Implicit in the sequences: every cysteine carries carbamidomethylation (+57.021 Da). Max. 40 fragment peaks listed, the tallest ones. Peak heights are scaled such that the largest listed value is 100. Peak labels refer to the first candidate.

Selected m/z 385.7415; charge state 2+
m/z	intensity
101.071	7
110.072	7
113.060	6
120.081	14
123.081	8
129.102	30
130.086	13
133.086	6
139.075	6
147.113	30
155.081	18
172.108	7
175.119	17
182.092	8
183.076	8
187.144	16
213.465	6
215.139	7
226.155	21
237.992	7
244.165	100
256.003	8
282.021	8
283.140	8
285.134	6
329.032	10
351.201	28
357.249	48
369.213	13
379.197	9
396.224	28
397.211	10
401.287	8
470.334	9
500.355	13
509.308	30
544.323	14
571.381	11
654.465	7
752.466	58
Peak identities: y1+ +K (147.113), y2+ +P (244.165), y3+ +L (357.249), y4+ +I (470.334), y5+ +T (571.381), y1-H2O+ (129.102), y1-NH3+ (130.086), y2-H2O+ (226.155), b2-H2O+ (182.092), b2-NH3+ (183.076), b3-H2O+ (283.140), b4-H2O+ (396.224), b4-NH3+ (397.211), b5-H2O+ (509.308), a1+ (101.071), a2+ (172.108), internal-TI-CO (187.144), internal-TI (215.139)
Sequence: QATILPK (prob. 0.99)
Monoisotopic mass: 769.4698 Da
Cleavages seen: 5 of 6
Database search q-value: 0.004
Protein: Fatty acid synthase (FASN, P49327)
Observed mass: 769.468 Da
Stretches of unproven order: Q1-A2

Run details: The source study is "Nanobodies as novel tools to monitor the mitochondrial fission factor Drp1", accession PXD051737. The biological material was derived from Homo sapiens. Sample conditions: strain: U2OS; material: cell lysate pull-down (bound fraction); extract: nanotrap immunoprecipitation. The protease used was trypsin. Acquisition instrument: Q Exactive HF. Note that fragments of known charge are reported as if singly charged.